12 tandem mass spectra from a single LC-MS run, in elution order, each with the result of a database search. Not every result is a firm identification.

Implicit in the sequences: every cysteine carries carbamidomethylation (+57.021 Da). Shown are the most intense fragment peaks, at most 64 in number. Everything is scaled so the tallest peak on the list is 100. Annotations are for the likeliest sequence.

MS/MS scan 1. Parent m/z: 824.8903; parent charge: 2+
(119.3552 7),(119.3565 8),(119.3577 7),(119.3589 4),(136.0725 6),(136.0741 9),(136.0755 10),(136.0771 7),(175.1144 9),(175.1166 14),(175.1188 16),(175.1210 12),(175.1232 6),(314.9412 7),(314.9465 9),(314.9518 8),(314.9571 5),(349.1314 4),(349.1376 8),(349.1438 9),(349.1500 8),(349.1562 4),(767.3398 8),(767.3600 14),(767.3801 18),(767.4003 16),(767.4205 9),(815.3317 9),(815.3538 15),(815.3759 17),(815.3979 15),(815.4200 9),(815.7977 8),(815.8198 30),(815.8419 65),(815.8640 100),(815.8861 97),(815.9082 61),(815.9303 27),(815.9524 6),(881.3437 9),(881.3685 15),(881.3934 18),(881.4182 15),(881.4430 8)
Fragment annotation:
175.1188: y1
767.4003: y7
767.3600: y13²⁺
349.1500: b3
881.3934: b7
815.3759: prec-H2O²⁺
815.8861: prec-NH3²⁺
136.0755: Y immonium
Suggested sequence: NAYFNRDNHNAGVR as its M+1 isotope
Chance of being right: 55%

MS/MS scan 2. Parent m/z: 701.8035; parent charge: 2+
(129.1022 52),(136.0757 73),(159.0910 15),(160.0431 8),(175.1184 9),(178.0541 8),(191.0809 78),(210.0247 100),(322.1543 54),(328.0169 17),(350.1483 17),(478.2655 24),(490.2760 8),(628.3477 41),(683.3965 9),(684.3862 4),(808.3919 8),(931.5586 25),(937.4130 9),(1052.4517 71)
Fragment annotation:
478.2655: y4
808.3919: y7
937.4130: y8
1052.4517: y9
350.1483: b2
129.1022: y1-H2O
322.1543: a2
136.0757: Y immonium
159.0910: W immonium
Suggested sequence: YWDETDNPAYK as its M+1 isotope
Chance of being right: 90%

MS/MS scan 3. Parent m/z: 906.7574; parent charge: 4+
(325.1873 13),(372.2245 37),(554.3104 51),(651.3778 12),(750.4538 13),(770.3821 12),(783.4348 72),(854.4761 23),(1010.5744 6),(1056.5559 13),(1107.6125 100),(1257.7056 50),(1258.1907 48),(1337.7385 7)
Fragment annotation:
372.2245: y4
783.4348: y9
854.4761: y10
1107.6125: y13
554.3104: y13²⁺
1010.5744: b9
1337.7385: b12
1257.7056: b23²⁺
325.1873: internal APGV
Suggested sequence: VNIELDRVAVVEKPVEKPVEQAAPGVAPASGVPGAK as its M+3 isotope
Chance of being right: 60%

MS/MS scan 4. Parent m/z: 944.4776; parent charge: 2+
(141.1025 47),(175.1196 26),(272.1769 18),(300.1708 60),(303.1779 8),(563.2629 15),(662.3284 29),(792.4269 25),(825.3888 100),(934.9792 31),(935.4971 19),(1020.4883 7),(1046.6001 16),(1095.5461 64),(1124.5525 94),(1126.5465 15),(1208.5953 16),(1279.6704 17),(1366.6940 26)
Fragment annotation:
175.1196: y1
303.1779: y3
1095.5461: y11
1279.6704: y13
1366.6940: y14
792.4269: b8
934.9792: prec-H2O²⁺
Suggested sequence: KASSFSALGGLVYSTDAGR as its M+1 isotope
Chance of being right: 90%

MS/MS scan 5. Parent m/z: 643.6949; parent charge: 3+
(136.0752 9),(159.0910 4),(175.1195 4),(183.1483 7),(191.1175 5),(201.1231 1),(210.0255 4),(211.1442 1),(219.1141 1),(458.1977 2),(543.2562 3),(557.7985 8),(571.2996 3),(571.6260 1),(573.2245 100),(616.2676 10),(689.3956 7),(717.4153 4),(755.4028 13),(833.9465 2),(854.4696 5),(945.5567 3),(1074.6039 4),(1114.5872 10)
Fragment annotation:
945.5567: y8
1074.6039: y9
543.2562: b5
755.4028: b7
854.4696: b8
Suggested sequence: RGAEEVLVESELVEKLK as its M+1 isotope
Chance of being right: 90%

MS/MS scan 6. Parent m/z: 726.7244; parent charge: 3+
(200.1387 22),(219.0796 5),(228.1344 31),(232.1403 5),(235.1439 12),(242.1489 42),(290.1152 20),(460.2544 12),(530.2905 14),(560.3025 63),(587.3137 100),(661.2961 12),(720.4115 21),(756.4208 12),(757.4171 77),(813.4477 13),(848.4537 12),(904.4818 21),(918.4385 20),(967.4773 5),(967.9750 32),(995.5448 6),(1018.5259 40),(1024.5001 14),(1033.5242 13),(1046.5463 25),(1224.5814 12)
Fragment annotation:
530.2905: y6
587.3137: y7
757.4171: y9
904.4818: y10
1018.5259: y11
1046.5463: b9
235.1439: a2
200.1387: internal IN-CO
228.1344: internal IN
Suggested sequence: YVKEILANDINFGIGPAGTGK as its M+1 isotope
Chance of being right: 90%

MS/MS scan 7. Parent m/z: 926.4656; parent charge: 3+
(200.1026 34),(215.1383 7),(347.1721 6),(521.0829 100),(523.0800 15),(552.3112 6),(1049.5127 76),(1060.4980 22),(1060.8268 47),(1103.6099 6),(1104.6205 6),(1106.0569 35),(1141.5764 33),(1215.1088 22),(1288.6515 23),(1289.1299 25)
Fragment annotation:
1049.5127: y19²⁺
1106.0569: y20²⁺
1141.5764: y21²⁺
1215.1088: y22²⁺
1288.6515: y23²⁺
200.1026: b2
347.1721: b3
Suggested sequence: AQFFALGAVQSEEHDEEGRSLLSVR as its M+2 isotope
Chance of being right: 60%

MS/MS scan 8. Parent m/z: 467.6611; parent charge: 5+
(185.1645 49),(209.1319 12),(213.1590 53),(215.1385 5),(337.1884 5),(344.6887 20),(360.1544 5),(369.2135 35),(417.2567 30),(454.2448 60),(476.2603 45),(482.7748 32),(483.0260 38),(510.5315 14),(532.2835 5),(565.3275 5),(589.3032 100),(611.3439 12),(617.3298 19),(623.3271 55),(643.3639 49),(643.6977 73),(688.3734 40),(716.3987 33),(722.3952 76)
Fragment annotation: -
Suggested sequence: unassigned

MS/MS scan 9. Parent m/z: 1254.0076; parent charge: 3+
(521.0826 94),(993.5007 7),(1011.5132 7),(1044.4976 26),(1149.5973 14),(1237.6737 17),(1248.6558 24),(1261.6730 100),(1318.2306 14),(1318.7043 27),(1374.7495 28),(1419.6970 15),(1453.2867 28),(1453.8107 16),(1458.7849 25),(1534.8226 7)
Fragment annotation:
1261.6730: y23²⁺
1318.2306: y24²⁺
1374.7495: y25²⁺
1149.5973: y31³⁺
1011.5132: b9
1237.6737: b11
993.5007: b9-H2O
Suggested sequence: AIKYDTYGVLLPKPEVAEEVTEREALPTSELIGK as its M+1 isotope
Chance of being right: 30%
Next best: AIKYDTYGVLLPKPEVAEEVTEREAIPTSELIGK as its M+1 isotope - 30%
Leucine and isoleucine cannot be told apart here.

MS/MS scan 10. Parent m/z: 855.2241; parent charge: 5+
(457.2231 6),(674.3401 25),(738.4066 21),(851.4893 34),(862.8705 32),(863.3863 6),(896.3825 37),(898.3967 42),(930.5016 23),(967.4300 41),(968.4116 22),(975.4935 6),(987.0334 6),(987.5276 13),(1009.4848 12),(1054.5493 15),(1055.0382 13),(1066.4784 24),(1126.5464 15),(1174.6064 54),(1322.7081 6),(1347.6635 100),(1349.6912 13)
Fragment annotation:
896.3825: y7
967.4300: y8
1066.4784: y9
1347.6635: y12
674.3401: y12²⁺
1055.0382: b20²⁺
975.4935: b27³⁺
Suggested sequence: SKPPFPAAVGVWGKPTCVNN(deam)VETLCNVPAIVANGNDWYK as its M+1 isotope
Chance of being right: 20%
Next best: SKPPFPAAVGVWGKPTCVN(deam)NVETLCNVPAIVANGNDWYK as its M+1 isotope - 20%; SKPPFPAAVGVWGKPTCVNNVETLCN(deam)VPAIVANGNDWYK as its M+1 isotope - 15%

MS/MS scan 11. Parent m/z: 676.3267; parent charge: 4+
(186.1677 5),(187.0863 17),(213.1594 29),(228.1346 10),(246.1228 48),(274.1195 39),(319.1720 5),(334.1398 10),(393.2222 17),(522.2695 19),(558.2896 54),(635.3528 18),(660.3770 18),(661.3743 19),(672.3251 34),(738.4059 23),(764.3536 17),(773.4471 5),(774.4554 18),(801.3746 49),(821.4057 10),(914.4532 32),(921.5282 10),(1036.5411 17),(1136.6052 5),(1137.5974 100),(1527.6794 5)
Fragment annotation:
558.2896: y5
672.3251: y6
801.3746: y7
914.4532: y8
1527.6794: b13
764.3536: b13²⁺
334.1398: internal FAD
Suggested sequence: TAVEQEMNKYFADFLLENPNEAK as its M+1 isotope
Chance of being right: 30%
Next best: TAVEQEMNKFFSDFLLENPNEAK as its M+1 isotope - 20%; TAVEQEM(ox)NKFFADFLLENPNEAK as its M+1 isotope - 10%
Different peptides fit this precursor.

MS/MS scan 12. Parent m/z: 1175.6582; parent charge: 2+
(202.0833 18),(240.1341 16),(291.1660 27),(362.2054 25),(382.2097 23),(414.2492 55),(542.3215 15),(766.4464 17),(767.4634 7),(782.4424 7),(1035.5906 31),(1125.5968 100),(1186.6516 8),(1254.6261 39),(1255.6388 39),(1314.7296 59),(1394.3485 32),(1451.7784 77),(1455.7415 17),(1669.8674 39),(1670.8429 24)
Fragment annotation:
291.1660: y3
362.2054: y4
1314.7296: y13
1451.7784: y14
542.3215: b5
1035.5906: b9
782.4424: b7-NH3
Suggested sequence: SLELVKEVHGLEVLEQALASGK as its M+1 isotope
Chance of being right: 60%

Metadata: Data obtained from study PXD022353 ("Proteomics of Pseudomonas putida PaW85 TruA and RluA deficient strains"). The sample is from Pseudomonas putida KT2440. Sample details: strain: PaW85 (KT2440 isogenic); material: whole cells; genotype: rluA deletion; medium: M9 glucose + casamino acids; time: mid-log phase. Protease used: trypsin. Tandem mass spectra were obtained on LTQ Orbitrap XL.